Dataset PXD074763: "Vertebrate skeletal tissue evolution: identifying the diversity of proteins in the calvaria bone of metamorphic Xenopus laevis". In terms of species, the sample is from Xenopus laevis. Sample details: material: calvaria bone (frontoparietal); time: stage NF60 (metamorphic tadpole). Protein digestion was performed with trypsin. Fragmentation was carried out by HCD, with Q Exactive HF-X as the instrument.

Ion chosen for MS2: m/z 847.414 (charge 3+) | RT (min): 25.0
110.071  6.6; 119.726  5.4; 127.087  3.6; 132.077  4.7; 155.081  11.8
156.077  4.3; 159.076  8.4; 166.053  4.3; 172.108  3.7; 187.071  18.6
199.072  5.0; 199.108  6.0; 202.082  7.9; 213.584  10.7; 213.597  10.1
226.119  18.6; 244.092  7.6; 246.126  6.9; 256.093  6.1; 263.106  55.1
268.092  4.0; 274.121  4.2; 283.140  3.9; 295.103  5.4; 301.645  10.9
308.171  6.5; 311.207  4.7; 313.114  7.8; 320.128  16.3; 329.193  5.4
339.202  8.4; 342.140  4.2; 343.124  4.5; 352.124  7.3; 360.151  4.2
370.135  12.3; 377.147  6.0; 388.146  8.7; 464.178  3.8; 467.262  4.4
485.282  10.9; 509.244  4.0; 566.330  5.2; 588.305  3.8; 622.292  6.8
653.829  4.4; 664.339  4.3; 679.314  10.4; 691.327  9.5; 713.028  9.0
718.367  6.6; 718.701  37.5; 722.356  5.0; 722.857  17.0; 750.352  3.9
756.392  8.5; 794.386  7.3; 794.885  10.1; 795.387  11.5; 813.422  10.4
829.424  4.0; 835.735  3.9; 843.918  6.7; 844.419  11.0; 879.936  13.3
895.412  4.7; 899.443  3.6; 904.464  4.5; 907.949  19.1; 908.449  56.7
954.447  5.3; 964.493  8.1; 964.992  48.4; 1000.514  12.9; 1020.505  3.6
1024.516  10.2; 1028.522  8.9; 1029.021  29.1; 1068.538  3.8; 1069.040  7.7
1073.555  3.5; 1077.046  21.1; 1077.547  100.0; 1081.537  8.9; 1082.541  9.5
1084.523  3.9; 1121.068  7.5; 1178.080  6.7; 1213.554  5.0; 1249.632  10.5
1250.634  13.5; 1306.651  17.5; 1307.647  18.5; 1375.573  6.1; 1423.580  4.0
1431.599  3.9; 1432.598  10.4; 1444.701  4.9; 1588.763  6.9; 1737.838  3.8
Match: GEGGSPGALGAVGSHGPAGPNGPAGTTGPR [secure]
PTMs: none
Share of listed intensity explained: 33%
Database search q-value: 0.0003
Neutral mass: 2539.220 Da
Stretches of unproven order: G1-E2, G4-S5, G7-A8, G10-A11, G13-S14, P17-A18, P20-N21, G22-A24, G25-T27, G28-R30
Explained peaks:
329.19 y3 +GPR
588.31 y6 +GTT
813.42 y9 +GPA
1024.52 y11 +PN
1081.54 y12 +G
1249.63 y14 +PA
1306.65 y15 +G
653.83 y15^2
722.36 y16^2 +H
794.39 y18^2 +GS
843.92 y19^2 +V
907.95 y21^2 +GA
964.49 y22^2 +L
1028.52 y24^2 +GA
1077.05 y25^2 +P
187.07 b2 +GE
244.09 b3 +G
388.15 b5 +GS
899.44 y21-NH3^2
1068.54 y25-NH3^2
370.14 b5-H2O
159.08 a2
360.15 a5
202.08 internal-GGS
226.12 internal-PGA
283.14 internal-GPAG
339.20 internal-PGAL
467.26 internal-PGALGA
110.07 H immonium
794.89 y18^2 isotope
795.39 y18^2 2nd isotope
844.42 y19^2 isotope
1069.04 y25-NH3^2 isotope
1082.54 y12 isotope
1250.63 y14 isotope
1307.65 y15 isotope